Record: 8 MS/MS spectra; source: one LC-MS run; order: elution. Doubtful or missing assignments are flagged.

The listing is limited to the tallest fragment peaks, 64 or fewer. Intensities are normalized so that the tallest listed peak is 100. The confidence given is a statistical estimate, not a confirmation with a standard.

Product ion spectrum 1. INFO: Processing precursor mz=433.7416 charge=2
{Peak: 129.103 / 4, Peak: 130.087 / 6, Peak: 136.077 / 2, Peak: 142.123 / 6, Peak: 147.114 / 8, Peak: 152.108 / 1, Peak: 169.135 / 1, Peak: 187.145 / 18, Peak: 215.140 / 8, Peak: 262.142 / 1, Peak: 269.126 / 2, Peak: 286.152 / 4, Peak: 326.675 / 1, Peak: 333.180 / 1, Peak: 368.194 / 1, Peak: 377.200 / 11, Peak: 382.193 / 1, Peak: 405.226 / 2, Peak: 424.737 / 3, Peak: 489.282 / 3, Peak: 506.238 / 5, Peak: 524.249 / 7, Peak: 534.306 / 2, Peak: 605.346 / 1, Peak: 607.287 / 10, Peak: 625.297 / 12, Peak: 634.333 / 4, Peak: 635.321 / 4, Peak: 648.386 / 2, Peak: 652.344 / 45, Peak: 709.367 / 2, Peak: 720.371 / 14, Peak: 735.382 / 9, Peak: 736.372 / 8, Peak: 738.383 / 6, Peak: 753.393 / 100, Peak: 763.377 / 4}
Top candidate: ITYRADK
Match confidence: 99%
Other possibilities: nothing close
Calculated mass: 865.4658 Da
Matched intensity: 81%
Annotated peaks: 753.393 -> y6, 652.344 -> y5, 187.145 -> a2, 720.371 -> b6, 377.200 -> y6++, 735.382 -> y6-H2O, 215.140 -> b2, 736.372 -> y6-NH3, 147.114 -> y1, 130.087 -> y1-NH3, 506.238 -> internal YRAD, 635.321 -> y5-NH3, 129.103 -> y1-H2O, 634.333 -> y5-H2O, 489.282 -> y4, 424.737 -> precursor-H2O++, 534.306 -> b4, 136.077 -> Imm-Y, 326.675 -> y5++, 262.142 -> y2, 368.194 -> y6-H2O++, 605.346 -> b5, 333.180 -> y3

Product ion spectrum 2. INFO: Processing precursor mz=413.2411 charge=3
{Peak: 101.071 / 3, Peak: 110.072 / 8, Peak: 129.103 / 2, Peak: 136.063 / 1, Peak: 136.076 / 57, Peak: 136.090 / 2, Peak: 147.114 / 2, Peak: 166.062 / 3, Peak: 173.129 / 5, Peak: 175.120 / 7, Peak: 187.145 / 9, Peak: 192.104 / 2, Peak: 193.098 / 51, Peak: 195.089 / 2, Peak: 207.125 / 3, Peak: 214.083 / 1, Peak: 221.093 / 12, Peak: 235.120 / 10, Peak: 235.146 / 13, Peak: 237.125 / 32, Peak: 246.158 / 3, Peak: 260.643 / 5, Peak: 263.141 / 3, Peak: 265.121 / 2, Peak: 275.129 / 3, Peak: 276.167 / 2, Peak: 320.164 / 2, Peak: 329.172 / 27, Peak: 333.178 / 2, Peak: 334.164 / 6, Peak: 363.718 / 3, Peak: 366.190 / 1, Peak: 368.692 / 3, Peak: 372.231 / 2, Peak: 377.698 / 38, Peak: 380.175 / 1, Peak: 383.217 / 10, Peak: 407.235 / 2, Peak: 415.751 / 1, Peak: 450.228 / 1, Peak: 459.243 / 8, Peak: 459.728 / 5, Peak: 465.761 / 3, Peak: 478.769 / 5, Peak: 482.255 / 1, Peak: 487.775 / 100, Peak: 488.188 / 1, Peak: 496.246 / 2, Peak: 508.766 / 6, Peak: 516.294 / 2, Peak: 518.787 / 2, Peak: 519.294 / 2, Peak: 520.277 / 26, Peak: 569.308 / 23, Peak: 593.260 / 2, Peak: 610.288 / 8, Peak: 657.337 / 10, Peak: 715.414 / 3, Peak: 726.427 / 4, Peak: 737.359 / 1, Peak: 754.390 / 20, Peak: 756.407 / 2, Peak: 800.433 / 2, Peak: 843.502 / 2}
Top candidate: SLGHKAGVEALR
Match confidence: 90%
Other possibilities: nothing close
Calculated mass: 1236.6939 Da
Matched intensity: 5%
Annotated peaks: 110.072 -> Imm-H, 175.120 -> y1, 173.129 -> a2, 715.414 -> y7, 519.294 -> y10++, 843.502 -> y8, 136.090 -> y2-NH3++, 407.235 -> precursor-H2O+++
Apparently also in the isolation window: GYVYPHHHAR (3+), giving 221.093 -> b2, 246.158 -> y2, 383.217 -> y3, 520.277 -> y4, 657.337 -> y5, 754.390 -> y6

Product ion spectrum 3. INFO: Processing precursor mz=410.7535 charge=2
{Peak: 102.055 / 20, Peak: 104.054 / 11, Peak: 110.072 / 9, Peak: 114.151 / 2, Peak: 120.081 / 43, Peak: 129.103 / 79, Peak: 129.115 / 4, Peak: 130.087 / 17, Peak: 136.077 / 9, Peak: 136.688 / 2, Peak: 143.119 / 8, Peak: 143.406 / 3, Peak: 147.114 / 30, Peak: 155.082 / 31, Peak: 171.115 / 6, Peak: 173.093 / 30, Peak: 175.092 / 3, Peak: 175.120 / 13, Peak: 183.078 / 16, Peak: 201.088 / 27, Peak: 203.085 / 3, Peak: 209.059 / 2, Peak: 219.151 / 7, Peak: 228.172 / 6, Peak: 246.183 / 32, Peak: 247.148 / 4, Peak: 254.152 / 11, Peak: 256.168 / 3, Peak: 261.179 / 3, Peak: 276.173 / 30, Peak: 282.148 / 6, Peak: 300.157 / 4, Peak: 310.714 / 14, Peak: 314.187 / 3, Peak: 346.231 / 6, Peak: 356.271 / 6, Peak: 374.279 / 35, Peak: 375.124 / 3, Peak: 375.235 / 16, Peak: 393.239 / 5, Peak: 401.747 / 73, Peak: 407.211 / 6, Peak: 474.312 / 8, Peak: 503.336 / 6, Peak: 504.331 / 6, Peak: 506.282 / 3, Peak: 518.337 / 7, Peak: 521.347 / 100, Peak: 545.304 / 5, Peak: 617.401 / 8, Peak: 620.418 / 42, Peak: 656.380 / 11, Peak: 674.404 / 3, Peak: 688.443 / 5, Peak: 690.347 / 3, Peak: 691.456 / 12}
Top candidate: EAVFKVK
Match confidence: 99%
Other possibilities: nothing close
Calculated mass: 819.4854 Da
Matched intensity: 78%
Annotated peaks: 521.347 -> y4, 129.103 -> y1-H2O, 401.747 -> precursor-H2O++, 120.081 -> Imm-F, 620.418 -> y5, 374.279 -> y3, 246.183 -> y2, 147.114 -> y1, 173.093 -> a2, 276.173 -> internal FK, 201.088 -> b2, 102.055 -> a1, 130.087 -> y1-NH3, 183.078 -> b2-H2O, 310.714 -> y5++, 691.456 -> y6, 656.380 -> b6-H2O, 474.312 -> internal VFKV, 143.119 -> internal AV-CO, 219.151 -> internal VF-CO, 282.148 -> b3-H2O, 503.336 -> y4-H2O, 346.231 -> y6++, 228.172 -> y2-H2O, 171.115 -> internal AV, 247.148 -> internal VF, 300.157 -> b3, 261.179 -> y4++

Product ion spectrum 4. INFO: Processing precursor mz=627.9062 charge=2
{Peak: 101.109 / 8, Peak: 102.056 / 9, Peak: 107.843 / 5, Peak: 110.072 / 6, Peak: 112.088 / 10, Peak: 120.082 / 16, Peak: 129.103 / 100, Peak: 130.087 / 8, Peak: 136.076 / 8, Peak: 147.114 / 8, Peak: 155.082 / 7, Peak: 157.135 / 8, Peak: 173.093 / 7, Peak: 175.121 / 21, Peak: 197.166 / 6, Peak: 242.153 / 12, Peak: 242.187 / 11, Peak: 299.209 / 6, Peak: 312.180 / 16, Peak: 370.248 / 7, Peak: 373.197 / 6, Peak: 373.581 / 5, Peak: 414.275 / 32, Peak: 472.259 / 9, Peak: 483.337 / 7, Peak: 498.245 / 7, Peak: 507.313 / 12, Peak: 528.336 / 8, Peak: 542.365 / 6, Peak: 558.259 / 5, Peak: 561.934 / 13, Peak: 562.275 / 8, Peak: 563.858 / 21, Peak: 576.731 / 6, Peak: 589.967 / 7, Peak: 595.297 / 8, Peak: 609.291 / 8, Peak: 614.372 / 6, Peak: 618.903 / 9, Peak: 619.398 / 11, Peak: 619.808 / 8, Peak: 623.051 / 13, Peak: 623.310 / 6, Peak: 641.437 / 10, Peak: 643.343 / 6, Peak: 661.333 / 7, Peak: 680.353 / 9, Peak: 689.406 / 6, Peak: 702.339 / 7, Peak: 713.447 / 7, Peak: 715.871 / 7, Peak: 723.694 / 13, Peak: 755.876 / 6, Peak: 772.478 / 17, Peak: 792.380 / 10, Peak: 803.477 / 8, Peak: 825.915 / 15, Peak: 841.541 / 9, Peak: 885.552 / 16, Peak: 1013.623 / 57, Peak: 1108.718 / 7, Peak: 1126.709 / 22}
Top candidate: KLGALMVKPGLK
Match confidence: 99%
Other possibilities: nothing close
Calculated mass: 1253.7893 Da
Matched intensity: 55%
Annotated peaks: 129.103 -> y1-H2O, 1013.623 -> y10, 414.275 -> y4, 1126.709 -> y11, 563.858 -> y11++, 772.478 -> y7, 885.552 -> y8, 507.313 -> y10++, 242.153 -> internal LGA, 619.398 -> precursor-NH3++, 242.187 -> b2, 641.437 -> y6, 841.541 -> b8, 618.903 -> precursor-H2O++, 147.114 -> y1, 130.087 -> y1-NH3, 101.109 -> a1, 370.248 -> b4, 713.447 -> b7, 483.337 -> b5, 299.209 -> b3, 542.365 -> y5, 614.372 -> b6

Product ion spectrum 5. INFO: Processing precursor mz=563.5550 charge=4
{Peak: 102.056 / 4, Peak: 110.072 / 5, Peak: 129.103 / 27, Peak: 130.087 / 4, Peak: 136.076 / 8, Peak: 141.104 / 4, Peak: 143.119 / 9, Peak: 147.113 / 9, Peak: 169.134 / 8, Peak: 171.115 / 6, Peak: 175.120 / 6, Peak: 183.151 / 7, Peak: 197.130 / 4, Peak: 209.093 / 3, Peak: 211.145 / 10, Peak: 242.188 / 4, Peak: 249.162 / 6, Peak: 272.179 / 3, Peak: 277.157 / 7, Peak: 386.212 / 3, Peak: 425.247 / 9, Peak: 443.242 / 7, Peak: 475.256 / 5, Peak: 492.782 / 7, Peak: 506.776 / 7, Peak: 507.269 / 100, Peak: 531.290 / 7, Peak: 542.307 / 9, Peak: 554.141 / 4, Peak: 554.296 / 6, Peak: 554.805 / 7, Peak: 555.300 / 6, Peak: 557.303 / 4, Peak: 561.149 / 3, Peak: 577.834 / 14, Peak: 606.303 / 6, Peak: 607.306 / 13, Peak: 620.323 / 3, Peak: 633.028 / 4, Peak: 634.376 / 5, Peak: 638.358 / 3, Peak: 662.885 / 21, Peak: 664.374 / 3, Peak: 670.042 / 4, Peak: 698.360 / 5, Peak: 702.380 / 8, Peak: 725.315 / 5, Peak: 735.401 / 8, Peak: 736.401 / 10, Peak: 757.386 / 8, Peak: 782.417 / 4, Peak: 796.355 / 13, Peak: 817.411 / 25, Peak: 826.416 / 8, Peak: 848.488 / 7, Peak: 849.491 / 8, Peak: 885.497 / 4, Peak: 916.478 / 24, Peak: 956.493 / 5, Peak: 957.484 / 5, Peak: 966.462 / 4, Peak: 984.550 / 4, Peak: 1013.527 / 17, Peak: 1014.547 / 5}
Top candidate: EPESGKDALGLAVVKHSGETVK
Match confidence: 90%
Other possibilities: nothing close
Calculated mass: 2250.1856 Da
Matched intensity: 28%
Annotated peaks: 129.103 -> y1-H2O, 662.885 -> y13++, 577.834 -> y11++, 796.355 -> b8-H2O, 147.113 -> y1, 542.307 -> y10++, 757.386 -> y7, 702.380 -> b21+++, 443.242 -> y8++, 492.782 -> y9++, 634.376 -> y12++, 725.315 -> b7-H2O, 110.072 -> Imm-H, 102.056 -> a1, 966.462 -> b10-H2O, 130.087 -> y1-NH3, 984.550 -> y9, 620.323 -> y6, 209.093 -> b2-H2O

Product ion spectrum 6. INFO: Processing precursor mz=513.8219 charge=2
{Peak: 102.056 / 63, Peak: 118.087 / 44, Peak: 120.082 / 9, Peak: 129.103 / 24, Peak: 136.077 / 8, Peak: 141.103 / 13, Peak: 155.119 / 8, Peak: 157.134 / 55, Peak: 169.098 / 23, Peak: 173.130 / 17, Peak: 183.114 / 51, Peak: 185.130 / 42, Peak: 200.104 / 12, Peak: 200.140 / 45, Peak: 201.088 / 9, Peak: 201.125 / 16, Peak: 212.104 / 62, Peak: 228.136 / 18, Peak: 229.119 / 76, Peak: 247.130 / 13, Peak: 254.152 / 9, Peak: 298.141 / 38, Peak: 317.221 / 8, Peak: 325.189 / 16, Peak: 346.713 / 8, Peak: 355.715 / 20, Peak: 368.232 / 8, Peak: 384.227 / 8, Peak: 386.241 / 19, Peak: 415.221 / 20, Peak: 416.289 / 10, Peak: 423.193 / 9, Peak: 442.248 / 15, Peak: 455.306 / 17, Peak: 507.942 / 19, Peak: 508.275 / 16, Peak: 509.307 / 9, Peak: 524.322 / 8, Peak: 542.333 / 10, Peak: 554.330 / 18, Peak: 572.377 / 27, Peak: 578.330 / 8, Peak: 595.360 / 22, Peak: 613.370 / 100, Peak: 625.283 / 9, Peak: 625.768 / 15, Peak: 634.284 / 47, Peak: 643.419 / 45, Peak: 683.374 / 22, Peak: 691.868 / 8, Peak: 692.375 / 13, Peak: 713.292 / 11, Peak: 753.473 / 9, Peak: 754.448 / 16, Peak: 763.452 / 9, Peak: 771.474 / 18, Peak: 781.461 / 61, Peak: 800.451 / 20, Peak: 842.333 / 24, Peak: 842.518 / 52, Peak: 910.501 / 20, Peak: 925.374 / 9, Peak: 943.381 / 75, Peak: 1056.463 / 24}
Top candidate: ALAQAGVVGIK
Match confidence: 99%
Other possibilities: nothing close
Calculated mass: 1025.6233 Da
Matched intensity: 21%
Annotated peaks: 157.134 -> a2, 842.518 -> y9, 643.419 -> y7, 185.130 -> b2, 572.377 -> y6, 129.103 -> y1-H2O, 386.241 -> y8++, 771.474 -> y8, 754.448 -> y8-NH3, 416.289 -> y4, 317.221 -> y3, 384.227 -> b4

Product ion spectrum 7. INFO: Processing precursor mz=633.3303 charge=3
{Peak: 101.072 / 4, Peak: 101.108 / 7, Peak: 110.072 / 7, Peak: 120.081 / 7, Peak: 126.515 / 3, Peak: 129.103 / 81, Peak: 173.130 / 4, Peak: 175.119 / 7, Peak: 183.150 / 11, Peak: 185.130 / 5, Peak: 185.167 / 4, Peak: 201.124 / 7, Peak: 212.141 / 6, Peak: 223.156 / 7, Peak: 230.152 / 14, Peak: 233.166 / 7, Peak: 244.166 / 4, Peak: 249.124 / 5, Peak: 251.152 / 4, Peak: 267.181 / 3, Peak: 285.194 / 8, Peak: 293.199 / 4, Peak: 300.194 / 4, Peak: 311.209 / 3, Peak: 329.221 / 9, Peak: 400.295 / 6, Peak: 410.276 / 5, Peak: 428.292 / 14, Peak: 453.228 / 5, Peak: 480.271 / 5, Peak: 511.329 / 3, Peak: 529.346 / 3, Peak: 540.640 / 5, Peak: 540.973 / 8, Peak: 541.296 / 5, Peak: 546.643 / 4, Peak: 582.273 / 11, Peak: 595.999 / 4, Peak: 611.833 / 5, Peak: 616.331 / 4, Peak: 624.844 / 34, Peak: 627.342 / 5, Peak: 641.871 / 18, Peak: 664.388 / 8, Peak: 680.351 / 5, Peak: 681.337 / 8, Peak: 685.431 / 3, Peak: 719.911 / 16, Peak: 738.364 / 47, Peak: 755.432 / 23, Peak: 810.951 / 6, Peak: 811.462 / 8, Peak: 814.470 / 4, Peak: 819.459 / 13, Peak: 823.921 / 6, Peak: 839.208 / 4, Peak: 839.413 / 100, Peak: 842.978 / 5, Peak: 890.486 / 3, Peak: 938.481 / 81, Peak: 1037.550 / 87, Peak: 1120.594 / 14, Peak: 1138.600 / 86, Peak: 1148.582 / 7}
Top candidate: EFPGGKAFSSPLAEPHAR
Match confidence: 60%
Other possibilities: nothing close
Annotated peaks: 175.119 -> y1, 101.108 -> Imm-K, 110.072 -> Imm-H, 120.081 -> Imm-F, 480.271 -> y4, 249.124 -> a2, 680.351 -> y6, 890.486 -> y8
Apparently also in the isolation window: KTVVTGVEMFR (2+), giving 230.152 -> b2, 329.221 -> b3, 453.228 -> y3, 582.273 -> y4, 681.337 -> y5, 738.364 -> y6, 814.470 -> b8, 839.413 -> y7, 938.481 -> y8, 1037.550 -> y9, 1138.600 -> y10

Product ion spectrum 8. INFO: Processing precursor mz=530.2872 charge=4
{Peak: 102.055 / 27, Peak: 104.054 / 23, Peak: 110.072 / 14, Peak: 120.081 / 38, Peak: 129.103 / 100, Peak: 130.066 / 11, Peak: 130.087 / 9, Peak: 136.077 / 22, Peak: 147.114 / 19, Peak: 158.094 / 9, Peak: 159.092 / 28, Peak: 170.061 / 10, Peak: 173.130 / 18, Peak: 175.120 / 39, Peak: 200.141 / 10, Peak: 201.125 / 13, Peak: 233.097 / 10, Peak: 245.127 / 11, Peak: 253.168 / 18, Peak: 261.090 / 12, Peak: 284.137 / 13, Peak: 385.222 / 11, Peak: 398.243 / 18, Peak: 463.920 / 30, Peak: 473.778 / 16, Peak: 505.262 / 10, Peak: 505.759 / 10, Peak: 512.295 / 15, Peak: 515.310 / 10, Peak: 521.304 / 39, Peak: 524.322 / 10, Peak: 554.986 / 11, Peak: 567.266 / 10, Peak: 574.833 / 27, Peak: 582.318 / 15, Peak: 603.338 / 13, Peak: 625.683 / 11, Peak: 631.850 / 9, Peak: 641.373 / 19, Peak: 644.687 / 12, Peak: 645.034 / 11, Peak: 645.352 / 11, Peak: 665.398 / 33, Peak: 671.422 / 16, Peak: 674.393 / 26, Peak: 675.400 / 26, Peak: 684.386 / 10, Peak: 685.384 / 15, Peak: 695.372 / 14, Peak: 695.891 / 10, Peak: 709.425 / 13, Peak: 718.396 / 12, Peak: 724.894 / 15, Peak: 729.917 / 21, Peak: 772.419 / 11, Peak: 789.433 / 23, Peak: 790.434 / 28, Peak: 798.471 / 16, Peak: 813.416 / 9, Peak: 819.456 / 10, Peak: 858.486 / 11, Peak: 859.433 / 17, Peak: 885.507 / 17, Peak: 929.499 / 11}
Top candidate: WGPDVKTWPARPSEIPPGK
Match confidence: 90%
Other possibilities: nothing close
Calculated mass: 2117.1058 Da
Matched intensity: 25%
Annotated peaks: 129.103 -> y1-H2O, 159.092 -> Imm-W, 574.833 -> y11++, 102.055 -> Imm-E, 147.114 -> y1, 398.243 -> y4, 644.687 -> y18+++, 718.396 -> y13++, 929.499 -> y17-NH3++, 625.683 -> y17+++, 554.986 -> y15+++, 130.087 -> y1-NH3

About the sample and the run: Biological source: Acididesulfobacillus acetoxydans. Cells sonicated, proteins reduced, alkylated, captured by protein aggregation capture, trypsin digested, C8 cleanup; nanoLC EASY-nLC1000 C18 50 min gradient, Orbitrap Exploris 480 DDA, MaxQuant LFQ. Recorded for this sample: strain: DSM 29876; material: cells; medium: anoxic basal medium with glycerol and yeast extract; time: mid-exponential phase; treatment: sulfate as electron acceptor (20 mM sulfate). Cleaved with trypsin. Fragmentation was carried out by HCD, with Orbitrap Exploris 480 as the instrument.